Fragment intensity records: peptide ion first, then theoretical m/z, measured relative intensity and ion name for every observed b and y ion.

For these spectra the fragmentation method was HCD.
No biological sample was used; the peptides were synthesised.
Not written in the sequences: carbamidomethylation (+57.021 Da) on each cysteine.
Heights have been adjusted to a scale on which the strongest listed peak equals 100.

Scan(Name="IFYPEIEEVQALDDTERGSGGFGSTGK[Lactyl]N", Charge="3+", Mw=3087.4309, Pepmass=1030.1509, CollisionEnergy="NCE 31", data=[(133.06, 29, "y1"), (246.13, 8, "y4++"), (261.16, 100, "b2"), (333.18, 42, "y2"), (390.20, 42, "y3"), (424.22, 9, "b3"), (491.25, 17, "y4"), (578.28, 4, "y5"), (635.30, 25, "y6"), (650.32, 18, "b5"), (763.40, 5, "b6"), (782.37, 14, "y7"), (839.39, 4, "y8"), (892.45, 15, "b7"), (896.41, 27, "y9"), (983.44, 6, "y10"), (1021.49, 49, "b8"), (1120.56, 18, "b9"), (1196.57, 14, "y12"), (1227.58, 10, "b22++"), (1325.61, 10, "y13"), (1333.11, 19, "y25++"), (1426.66, 2, "y14"), (1541.68, 13, "y15"), (1769.79, 3, "y17"), (1840.83, 5, "y18")])

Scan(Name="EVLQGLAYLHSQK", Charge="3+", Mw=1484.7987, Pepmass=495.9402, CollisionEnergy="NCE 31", data=[(138.09, 6, "y2++"), (147.11, 100, "y1"), (229.12, 45, "b2"), (250.13, 12, "y4++"), (275.17, 4, "y2"), (306.68, 1, "y5++"), (362.20, 36, "y3"), (388.21, 19, "y6++"), (423.73, 58, "y7++"), (480.27, 9, "y8++"), (499.26, 37, "y4"), (508.78, 58, "y9++"), (572.81, 12, "y10++"), (612.35, 48, "y5"), (629.35, 21, "y11++"), (775.41, 53, "y6"), (846.45, 59, "y7"), (959.53, 4, "y8"), (1016.55, 32, "y9"), (1144.61, 1, "y10")])

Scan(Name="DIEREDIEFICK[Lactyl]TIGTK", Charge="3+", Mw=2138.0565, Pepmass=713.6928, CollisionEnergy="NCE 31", data=[(147.11, 28, "y1"), (229.12, 25, "b2"), (248.16, 12, "y2"), (305.18, 9, "y3"), (418.27, 6, "y4"), (436.21, 4, "b7++"), (500.73, 4, "b8++"), (514.26, 4, "b4"), (519.31, 9, "y5"), (574.27, 6, "b9++"), (643.30, 16, "b5"), (719.43, 10, "y6"), (758.33, 25, "b6"), (871.42, 100, "b7"), (917.95, 3, "b14++"), (955.98, 4, "y15++"), (996.98, 1, "b16++"), (1000.46, 76, "b8"), (1012.52, 17, "y16++"), (1139.61, 2, "y9"), (1147.53, 18, "b9"), (1260.61, 2, "b10")])

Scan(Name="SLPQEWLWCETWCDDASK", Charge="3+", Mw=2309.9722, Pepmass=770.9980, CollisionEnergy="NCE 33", data=[(147.11, 27, "y1"), (201.12, 88, "b2"), (234.14, 30, "y2"), (298.18, 62, "b3"), (305.18, 25, "y3"), (420.21, 23, "y4"), (426.23, 8, "b4"), (535.24, 32, "y5"), (555.28, 9, "b5"), (695.27, 100, "y6"), (741.36, 17, "b6"), (854.44, 10, "b7"), (881.35, 68, "y7"), (982.39, 67, "y8"), (1111.44, 38, "y9"), (1271.47, 38, "y10"), (1457.55, 12, "y11")])

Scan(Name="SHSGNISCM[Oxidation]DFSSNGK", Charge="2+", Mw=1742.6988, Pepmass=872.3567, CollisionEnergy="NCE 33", data=[(147.11, 10, "y1"), (225.10, 100, "b2"), (312.13, 18, "b3"), (318.18, 16, "y3"), (405.21, 11, "y4"), (492.24, 14, "y5"), (596.28, 20, "b6"), (639.31, 12, "y6")])

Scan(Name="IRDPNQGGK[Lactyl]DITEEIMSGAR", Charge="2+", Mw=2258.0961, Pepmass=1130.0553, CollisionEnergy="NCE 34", data=[(175.12, 52, "y1"), (246.16, 4, "y2"), (270.19, 19, "b2"), (303.18, 9, "y3"), (385.22, 100, "b3"), (390.21, 17, "y4"), (521.25, 17, "y5"), (577.28, 6, "b10++"), (596.32, 11, "b5"), (633.83, 4, "b11++"), (634.33, 33, "y6"), (684.35, 4, "b12++"), (724.37, 9, "b6"), (739.86, 2, "y13++"), (748.87, 2, "b13++"), (763.38, 24, "y7"), (781.40, 5, "b7"), (813.39, 6, "b14++"), (838.42, 8, "b8"), (892.42, 11, "y8"), (937.95, 5, "y17++"), (993.47, 21, "y9"), (995.46, 4, "y18++"), (1038.53, 6, "b9"), (1073.51, 3, "y19++"), (1106.55, 64, "y10"), (1153.56, 58, "b10"), (1221.58, 19, "y11"), (1266.64, 6, "b11"), (1367.69, 2, "b12"), (1421.69, 6, "y12"), (1478.72, 13, "y13"), (1496.73, 9, "b13"), (1535.74, 28, "y14"), (1625.78, 15, "b14"), (1663.80, 5, "y15"), (1738.86, 3, "b15"), (1777.84, 3, "y16"), (1874.89, 39, "y17"), (1989.92, 4, "y18")])

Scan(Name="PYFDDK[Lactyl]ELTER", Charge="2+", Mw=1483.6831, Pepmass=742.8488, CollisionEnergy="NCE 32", data=[(175.12, 100, "y1"), (261.12, 24, "b2"), (405.21, 10, "y3"), (408.19, 1, "b3"), (523.22, 1, "b4"), (539.26, 1, "y8++"), (612.79, 6, "y9++"), (647.34, 12, "y5"), (838.36, 4, "b6"), (847.45, 7, "y6"), (962.48, 8, "y7"), (1077.51, 19, "y8"), (1181.54, 3, "b9"), (1224.57, 34, "y9"), (1387.64, 9, "y10")])

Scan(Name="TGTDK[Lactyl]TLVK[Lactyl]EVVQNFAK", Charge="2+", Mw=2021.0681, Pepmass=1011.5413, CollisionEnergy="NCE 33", data=[(147.11, 15, "y1"), (159.08, 13, "b2"), (218.15, 17, "y2"), (260.12, 7, "b3"), (365.22, 17, "y3"), (375.15, 16, "b4"), (479.26, 42, "y4"), (575.27, 18, "b5"), (607.32, 46, "y5"), (676.31, 10, "b6"), (706.39, 51, "y6"), (724.41, 2, "y12++"), (789.40, 16, "b7"), (805.46, 33, "y7"), (888.47, 11, "b8"), (934.50, 48, "y8"), (1088.58, 4, "b9"), (1134.62, 100, "y9"), (1217.63, 7, "b10"), (1233.68, 65, "y10"), (1316.69, 3, "b11"), (1346.77, 50, "y11"), (1447.82, 49, "y12"), (1647.93, 4, "y13")])

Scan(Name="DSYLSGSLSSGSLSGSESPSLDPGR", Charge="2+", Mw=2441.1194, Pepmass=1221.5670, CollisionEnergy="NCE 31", data=[(175.12, 28, "y1"), (232.14, 4, "y2"), (329.19, 100, "y3"), (366.13, 31, "b3"), (444.22, 15, "y4"), (479.21, 4, "b4"), (566.25, 8, "b5"), (651.32, 6, "y13++"), (741.39, 23, "y7"), (828.42, 9, "y8"), (957.46, 1, "y9"), (1044.50, 9, "y10"), (1101.52, 16, "y11"), (1188.55, 11, "y12"), (1301.63, 5, "y13"), (1388.67, 1, "y14"), (1445.69, 6, "y15"), (1619.75, 5, "y17"), (1876.89, 5, "y20")])

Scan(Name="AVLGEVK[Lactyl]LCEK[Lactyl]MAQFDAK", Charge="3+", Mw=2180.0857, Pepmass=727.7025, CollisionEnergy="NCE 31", data=[(147.11, 21, "y1"), (171.11, 100, "b2"), (218.15, 54, "y2"), (284.20, 18, "b3"), (304.66, 1, "y5++"), (333.18, 32, "y3"), (340.17, 2, "y6++"), (341.22, 6, "b4"), (385.23, 7, "b7++"), (405.69, 1, "y7++"), (470.26, 22, "b5"), (480.25, 47, "y4"), (505.75, 2, "y8++"), (521.78, 1, "b9++"), (569.33, 11, "b6"), (608.30, 39, "y5"), (679.34, 82, "y6"), (706.83, 1, "y11++"), (769.45, 20, "b7"), (810.38, 94, "y7"), (882.53, 16, "b8"), (1010.50, 37, "y8"), (1042.56, 1, "b9"), (1139.54, 27, "y9")])

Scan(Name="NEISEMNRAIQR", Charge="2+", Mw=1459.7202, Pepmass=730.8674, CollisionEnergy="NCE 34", data=[(175.12, 100, "y1"), (244.09, 24, "b2"), (303.18, 35, "y2"), (357.18, 12, "b3"), (416.26, 63, "y3"), (444.21, 44, "b4"), (643.81, 6, "b11++")])

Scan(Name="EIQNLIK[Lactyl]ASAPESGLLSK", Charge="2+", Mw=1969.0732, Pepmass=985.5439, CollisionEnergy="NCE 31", data=[(147.11, 59, "y1"), (234.14, 29, "y2"), (347.23, 33, "y3"), (371.19, 48, "b3"), (460.31, 3, "y4"), (485.24, 38, "b4"), (517.33, 14, "y5"), (530.29, 2, "y11++"), (598.32, 75, "b5"), (604.37, 21, "y6"), (711.40, 7, "b6"), (830.46, 54, "y8"), (901.50, 39, "y9"), (911.52, 3, "b7"), (982.56, 8, "b8"), (988.53, 92, "y10"), (1059.57, 100, "y11"), (1069.59, 7, "b9"), (1259.68, 54, "y12"), (1485.85, 3, "y14"), (1599.90, 7, "y15")])